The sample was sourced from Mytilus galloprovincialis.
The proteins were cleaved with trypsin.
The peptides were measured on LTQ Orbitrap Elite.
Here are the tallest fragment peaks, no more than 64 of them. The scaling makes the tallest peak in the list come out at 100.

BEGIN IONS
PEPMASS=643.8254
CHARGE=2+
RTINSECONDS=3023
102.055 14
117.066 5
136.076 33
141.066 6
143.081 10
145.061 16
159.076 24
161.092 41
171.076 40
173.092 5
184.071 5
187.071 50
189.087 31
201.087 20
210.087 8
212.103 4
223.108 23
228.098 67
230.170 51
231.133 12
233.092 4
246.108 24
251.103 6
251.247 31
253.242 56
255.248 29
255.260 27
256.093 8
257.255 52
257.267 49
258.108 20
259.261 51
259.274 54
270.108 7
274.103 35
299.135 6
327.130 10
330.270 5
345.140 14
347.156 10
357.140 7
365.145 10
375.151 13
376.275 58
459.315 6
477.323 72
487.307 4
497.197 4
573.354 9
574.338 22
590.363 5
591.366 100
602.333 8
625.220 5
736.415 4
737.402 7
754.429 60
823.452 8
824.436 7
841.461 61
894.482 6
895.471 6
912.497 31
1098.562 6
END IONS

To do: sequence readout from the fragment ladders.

The precursor has m/z 643.8254 and charge 2+, which gives a neutral mass of 1285.636 Da.

Reading the y ions from the C-terminus, with water plus a proton (19.018) as the start:
y1 376.275: +357.257 = K(+229.16)
y2 477.323: +101.048 = T
y3 591.366: +114.043 = N
y4 754.429: +163.063 = Y
y5 841.461: +87.032 = S
y6 912.497: +71.036 = A
y(n) 1098.562: +186.065 = perhaps W, or A + D, or E + G (order unknown)
Going from the last y ion to the whole peptide (MH+): 188.08 = perhaps G + M, or S + T (order unknown)

Reading the b ions from the N-terminus, with a proton (1.007) as the start:
b2 189.087: +188.080 = perhaps G + M, or S + T (order unknown)
b3 246.108: +57.021 = G
b4 375.151: +129.043 = E

Partial sequence: [188.080]GEASYNTK(tmt).

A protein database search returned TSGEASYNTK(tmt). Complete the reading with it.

188.080 Da is TS, whose residues add up to 188.080.
Whole peptide: calculated 1285.635 Da, measured 1285.636.

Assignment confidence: 99%
Labelled peaks:
y(1)+ +K(tmt)	376.275
y(2)+ +T	477.323
y(3)+ +N	591.366
y(4)+ +Y	754.429
y(5)+ +S	841.461
y(6)+ +A	912.497
y(8)+ +GE	1098.562
b(2)+ +TS	189.087
b(3)+ +G	246.108
b(4)+ +E	375.151
y(2)-H2O+	459.315
y(3)-H2O+	573.354
y(3)-NH3+	574.338
y(4)-H2O+	736.415
y(4)-NH3+	737.402
y(5)-H2O+	823.452
y(5)-NH3+	824.436
y(6)-H2O+	894.482
y(6)-NH3+	895.471
b(2)-H2O+	171.076
b(3)-H2O+	228.098
b(4)-H2O+	357.140
a(2)+	161.092
a(4)+	347.156
int. SG-CO	117.066
int. AS-H2O	141.066
int. SG	145.061
int. AS	159.076
int. EA-CO	173.092
int. GE	187.071
int. EA	201.087
int. SY-CO	223.108
int. SY-H2O	233.092
int. SY	251.103
int. SGE-H2O	256.093
int. GEA	258.108
int. SGE	274.103
int. SGEA	345.140
int. SYN	365.145
immonium E	102.055
immonium Y	136.076
whole tag	230.170